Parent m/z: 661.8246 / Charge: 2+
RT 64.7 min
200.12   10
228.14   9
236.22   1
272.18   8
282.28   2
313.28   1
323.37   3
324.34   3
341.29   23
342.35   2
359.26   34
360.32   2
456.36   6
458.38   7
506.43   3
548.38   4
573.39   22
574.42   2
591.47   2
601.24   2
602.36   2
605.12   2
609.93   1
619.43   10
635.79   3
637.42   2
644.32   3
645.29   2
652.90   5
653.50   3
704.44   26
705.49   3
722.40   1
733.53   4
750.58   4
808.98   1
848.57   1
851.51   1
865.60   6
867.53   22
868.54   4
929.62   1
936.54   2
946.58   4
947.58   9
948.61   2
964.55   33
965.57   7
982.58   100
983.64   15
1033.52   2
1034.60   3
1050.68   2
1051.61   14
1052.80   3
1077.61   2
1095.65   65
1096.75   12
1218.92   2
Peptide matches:
1. NLIDYMDVSPR	99%
Molecular formula: C57H91N15O19S; Precursor error: +0.8 ppm; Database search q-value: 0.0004; Protein match: DNA-directed RNA polymerase subunit beta (rpoB, A0A1M5ZRY5); Location: 636-646; Neutral mass: 1321.635 Da
Peak identities:
a2 200.12
b2 228.14
y2 272.18
b3-H2O 323.37
b3 341.29
y3 359.26
y3 13C 360.32
b4 456.36
y4 458.38
y9++ 548.38
y5 573.39
y5 13C 574.42
y10++ 605.12
b5 619.43
p-H2O++ 652.90
y6 704.44
y6 13C 705.49
b6-NH3 733.53
b6 750.58
b7 865.60
y7 867.53
y7 13C 868.54
a8 936.54
b8-H2O 946.58
b8-NH3 947.58
b8-NH3 13C 948.61
b8 964.55
y8 982.58
y8 13C 983.64
b9-H2O 1033.52
b9-NH3 1034.60
b9 1051.61
b9 13C 1052.80
y9-H2O 1077.61
y9 1095.65
y9 13C 1096.75

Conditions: Digest: trypsin. Peptides were fragmented with CID. Fragment m/z values are accurate only to about 0.5.